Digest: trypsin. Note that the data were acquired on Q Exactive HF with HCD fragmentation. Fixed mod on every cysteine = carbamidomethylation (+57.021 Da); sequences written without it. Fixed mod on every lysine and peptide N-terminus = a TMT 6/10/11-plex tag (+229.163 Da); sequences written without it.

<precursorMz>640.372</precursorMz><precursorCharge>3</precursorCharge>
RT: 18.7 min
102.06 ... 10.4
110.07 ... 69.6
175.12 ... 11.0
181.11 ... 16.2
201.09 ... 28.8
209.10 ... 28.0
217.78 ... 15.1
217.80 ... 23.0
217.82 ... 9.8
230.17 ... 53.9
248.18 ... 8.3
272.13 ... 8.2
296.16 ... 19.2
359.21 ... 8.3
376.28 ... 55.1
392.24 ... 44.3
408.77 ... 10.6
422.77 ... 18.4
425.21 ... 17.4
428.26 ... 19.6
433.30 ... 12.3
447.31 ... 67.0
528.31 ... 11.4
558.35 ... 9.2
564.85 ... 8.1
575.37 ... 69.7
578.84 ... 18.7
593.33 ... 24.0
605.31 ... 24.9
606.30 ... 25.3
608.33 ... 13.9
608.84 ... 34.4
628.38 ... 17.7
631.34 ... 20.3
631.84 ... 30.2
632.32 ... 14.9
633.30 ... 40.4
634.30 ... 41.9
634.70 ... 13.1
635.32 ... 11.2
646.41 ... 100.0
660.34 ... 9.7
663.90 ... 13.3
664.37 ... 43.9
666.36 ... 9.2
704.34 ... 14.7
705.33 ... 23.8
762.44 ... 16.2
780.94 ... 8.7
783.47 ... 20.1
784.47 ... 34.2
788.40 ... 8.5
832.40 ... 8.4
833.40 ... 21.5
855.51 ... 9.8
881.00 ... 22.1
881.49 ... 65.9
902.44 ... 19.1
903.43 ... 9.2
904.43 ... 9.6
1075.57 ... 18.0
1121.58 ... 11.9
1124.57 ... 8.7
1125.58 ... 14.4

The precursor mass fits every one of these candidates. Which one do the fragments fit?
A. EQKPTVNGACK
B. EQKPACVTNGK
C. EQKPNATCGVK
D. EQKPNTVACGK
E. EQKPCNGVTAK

D, EQKPNTVACGK.

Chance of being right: 99%
Ions assigned:
immonium E	102.06
tag ion	230.17
b1	359.21
y1	376.28
b3^2	422.77
y2	433.30
b5^2	528.31
b6^2	578.84
y3	593.33
b7^2	628.38
p-NH3^3	634.70
b8^2	663.90
y4	664.37
y10^2	780.94
y8	1075.57